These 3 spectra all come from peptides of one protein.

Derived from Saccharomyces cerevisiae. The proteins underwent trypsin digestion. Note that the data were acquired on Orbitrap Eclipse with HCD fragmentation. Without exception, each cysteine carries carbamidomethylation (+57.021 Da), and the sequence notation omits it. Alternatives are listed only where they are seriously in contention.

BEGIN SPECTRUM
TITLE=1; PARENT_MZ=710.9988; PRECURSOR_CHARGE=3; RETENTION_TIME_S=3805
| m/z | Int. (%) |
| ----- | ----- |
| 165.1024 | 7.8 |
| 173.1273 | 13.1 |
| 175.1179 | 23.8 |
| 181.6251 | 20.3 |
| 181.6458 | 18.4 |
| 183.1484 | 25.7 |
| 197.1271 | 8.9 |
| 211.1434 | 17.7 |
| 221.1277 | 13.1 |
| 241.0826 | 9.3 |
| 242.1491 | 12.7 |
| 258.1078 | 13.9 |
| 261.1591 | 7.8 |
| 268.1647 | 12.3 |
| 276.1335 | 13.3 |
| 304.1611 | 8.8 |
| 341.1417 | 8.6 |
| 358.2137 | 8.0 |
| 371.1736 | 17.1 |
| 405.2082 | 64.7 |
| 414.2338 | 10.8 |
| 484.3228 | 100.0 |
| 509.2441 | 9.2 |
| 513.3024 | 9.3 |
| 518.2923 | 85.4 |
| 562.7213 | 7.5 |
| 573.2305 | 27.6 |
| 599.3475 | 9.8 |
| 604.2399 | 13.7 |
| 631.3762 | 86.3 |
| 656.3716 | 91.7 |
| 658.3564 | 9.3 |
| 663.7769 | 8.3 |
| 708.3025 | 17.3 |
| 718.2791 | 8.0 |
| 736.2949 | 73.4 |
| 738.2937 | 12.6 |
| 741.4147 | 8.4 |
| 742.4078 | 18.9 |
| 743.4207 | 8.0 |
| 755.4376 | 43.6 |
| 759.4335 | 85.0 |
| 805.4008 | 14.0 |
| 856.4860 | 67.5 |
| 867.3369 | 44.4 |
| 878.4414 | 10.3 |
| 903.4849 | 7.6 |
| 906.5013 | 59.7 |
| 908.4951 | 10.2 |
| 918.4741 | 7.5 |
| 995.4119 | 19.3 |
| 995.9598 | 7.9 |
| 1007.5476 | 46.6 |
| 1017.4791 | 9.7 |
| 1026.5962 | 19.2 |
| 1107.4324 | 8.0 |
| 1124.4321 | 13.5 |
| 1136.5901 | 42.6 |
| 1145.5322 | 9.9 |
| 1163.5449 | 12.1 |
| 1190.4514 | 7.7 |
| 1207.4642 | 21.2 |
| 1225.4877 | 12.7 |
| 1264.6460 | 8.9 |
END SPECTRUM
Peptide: CPLSDYMQETFQILTER
ID confidence: very high, 99%
What each peak is: 631.3762 [y5], 518.2923 [y4], 759.4335 [y6], 736.2949 [b6], 405.2082 [y3], 906.5013 [y7], 1007.5476 [y8], 867.3369 [b7], 1136.5901 [y9], 573.2305 [b5], 183.1484 [internal PL-CO], 175.1179 [y1], 1207.4642 [b10-H2O], 742.4078 [y6-NH3], 211.1434 [internal PL], 708.3025 [a6], 371.1736 [b3], 258.1078 [internal QE], 1124.4321 [b9], 276.1335 [internal FQ], 1225.4877 [b10], 242.1491 [internal QI], 1264.6460 [y10], 304.1611 [y2], 718.2791 [b6-H2O]

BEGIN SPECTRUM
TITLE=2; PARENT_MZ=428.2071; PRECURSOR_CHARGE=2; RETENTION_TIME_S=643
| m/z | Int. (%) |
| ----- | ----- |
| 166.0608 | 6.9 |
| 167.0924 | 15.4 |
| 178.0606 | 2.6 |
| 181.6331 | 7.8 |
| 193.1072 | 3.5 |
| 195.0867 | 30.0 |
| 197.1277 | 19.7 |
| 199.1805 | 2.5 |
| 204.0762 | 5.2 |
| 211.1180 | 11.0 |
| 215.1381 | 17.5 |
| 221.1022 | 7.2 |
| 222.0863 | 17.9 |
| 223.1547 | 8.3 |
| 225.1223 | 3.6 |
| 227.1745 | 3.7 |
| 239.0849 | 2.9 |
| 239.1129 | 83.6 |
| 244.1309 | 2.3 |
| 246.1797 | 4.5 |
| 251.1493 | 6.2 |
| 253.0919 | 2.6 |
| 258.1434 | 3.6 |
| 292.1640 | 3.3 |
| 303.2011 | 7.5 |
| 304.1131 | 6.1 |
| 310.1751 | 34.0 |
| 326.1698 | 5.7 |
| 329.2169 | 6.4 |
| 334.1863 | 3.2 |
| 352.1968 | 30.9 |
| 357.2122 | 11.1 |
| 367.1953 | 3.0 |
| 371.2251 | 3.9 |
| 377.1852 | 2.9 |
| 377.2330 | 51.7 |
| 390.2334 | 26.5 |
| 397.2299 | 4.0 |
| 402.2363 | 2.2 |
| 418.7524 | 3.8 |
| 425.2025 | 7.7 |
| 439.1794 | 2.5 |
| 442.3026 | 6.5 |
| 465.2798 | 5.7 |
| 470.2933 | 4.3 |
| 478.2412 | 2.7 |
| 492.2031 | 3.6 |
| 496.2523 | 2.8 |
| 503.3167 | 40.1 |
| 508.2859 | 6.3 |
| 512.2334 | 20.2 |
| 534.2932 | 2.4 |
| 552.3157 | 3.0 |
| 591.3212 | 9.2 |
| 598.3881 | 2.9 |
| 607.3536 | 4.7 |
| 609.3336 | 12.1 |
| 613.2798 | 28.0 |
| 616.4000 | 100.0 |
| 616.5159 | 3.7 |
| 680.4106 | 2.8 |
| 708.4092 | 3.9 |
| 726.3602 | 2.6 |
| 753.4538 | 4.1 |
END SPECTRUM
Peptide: ELTSDYK
ID confidence: very high, 99%
What each peak is: 310.1751 [y2], 613.2798 [y5], 512.2334 [y4], 215.1381 [a2], 425.2025 [y3], 326.1698 [b3-H2O], 225.1223 [b2-H2O], 292.1640 [y2-H2O], 726.3602 [y6]
Apparently also in the isolation window: THILSGVK [z=2] - 239.1129 [b2], 246.1797 [y2], 303.2011 [y3], 352.1968 [b3], 390.2334 [y4], 465.2798 [b4], 503.3167 [y5], 552.3157 [b5], 609.3336 [b6], 616.4000 [y6], 753.4538 [y7]

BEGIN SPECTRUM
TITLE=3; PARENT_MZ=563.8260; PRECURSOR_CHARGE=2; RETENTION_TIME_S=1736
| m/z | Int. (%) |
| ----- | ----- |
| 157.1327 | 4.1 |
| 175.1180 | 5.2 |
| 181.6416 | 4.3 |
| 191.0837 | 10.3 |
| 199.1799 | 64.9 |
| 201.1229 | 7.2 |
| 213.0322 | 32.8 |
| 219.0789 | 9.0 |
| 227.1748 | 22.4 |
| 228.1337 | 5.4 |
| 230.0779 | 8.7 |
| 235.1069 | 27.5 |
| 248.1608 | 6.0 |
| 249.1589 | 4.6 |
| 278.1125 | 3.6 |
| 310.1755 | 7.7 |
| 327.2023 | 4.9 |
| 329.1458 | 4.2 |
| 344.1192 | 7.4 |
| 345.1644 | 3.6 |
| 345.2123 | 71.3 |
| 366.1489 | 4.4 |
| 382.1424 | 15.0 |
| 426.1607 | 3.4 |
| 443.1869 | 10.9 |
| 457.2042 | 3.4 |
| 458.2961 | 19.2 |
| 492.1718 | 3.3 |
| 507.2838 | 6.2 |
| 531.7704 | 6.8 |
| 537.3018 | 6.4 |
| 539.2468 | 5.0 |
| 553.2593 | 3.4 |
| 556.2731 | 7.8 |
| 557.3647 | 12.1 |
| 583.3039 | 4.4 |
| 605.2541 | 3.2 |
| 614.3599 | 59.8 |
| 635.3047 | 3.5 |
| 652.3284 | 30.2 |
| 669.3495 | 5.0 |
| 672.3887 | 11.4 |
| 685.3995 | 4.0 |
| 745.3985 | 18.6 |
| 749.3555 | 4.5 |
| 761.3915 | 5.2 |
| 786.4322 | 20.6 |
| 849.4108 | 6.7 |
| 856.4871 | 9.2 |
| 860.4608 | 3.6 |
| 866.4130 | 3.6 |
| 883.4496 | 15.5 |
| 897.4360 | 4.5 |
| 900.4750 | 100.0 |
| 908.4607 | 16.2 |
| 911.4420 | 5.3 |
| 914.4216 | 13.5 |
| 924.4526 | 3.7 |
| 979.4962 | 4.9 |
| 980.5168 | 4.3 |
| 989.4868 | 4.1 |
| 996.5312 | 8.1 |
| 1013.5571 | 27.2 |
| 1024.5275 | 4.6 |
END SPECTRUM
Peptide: ILNNDVLPTK
ID confidence: very high, 99%
What each peak is: 900.4750 [y8], 345.2123 [y3], 199.1799 [a2], 652.3284 [b6-NH3], 1013.5571 [y9], 227.1748 [b2], 786.4322 [y7], 458.2961 [y4], 883.4496 [y8-NH3], 557.3647 [y5], 672.3887 [y6], 443.1869 [internal NNDV], 230.0779 [internal ND], 996.5312 [y9-NH3], 344.1192 [internal NND], 507.2838 [y9^2], 248.1608 [y2], 228.1337 [internal LN], 669.3495 [b6], 327.2023 [y3-H2O], 329.1458 [internal NDV], 553.2593 [b5-NH3], 457.2042 [internal LNND]
Apparently also in the isolation window: M(ox)AYMPTQLR [z=2] - 175.1180 [y1], 219.0789 [b2], 382.1424 [b3], 614.3599 [y5], 745.3985 [y6], 908.4607 [y7], 979.4962 [y8]

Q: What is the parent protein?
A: Serine/threonine-protein kinase TOR1 (TOR1, P35169).